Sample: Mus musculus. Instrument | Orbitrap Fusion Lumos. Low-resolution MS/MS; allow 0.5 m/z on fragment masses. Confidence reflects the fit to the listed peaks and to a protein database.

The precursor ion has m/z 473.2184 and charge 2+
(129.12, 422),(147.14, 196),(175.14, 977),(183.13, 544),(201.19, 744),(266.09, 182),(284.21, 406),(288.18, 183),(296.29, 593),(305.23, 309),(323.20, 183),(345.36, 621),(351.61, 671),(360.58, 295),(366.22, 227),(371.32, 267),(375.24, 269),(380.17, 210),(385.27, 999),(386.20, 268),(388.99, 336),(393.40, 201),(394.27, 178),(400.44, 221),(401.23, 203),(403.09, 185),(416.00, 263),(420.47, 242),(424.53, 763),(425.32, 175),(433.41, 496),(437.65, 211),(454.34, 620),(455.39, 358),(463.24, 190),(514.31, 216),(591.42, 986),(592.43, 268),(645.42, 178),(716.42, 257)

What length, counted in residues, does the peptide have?
8 residues long.

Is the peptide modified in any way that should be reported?
Yes, list phosphorylation on S5.

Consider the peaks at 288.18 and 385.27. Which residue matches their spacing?
Gap 97.09: proline (P), residue mass 97.05.

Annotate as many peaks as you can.
b2+ (129.12) | y1+ (175.14) | y2+ (288.18) | y5-H3PO4++ (296.29) | y5++ (345.36) | y3+ (385.27) | y3+ isotope (386.20) | y7-H3PO4++ (388.99) | precursor-H3PO4++ (424.53) | y7++ (437.65) | y4-H3PO4+ (454.34) | b5-H3PO4+ (463.24) | y5-H3PO4+ (591.42) | y5-H3PO4+ isotope (592.43)

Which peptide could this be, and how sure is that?
AGQHS[Phospho]PLR, 99%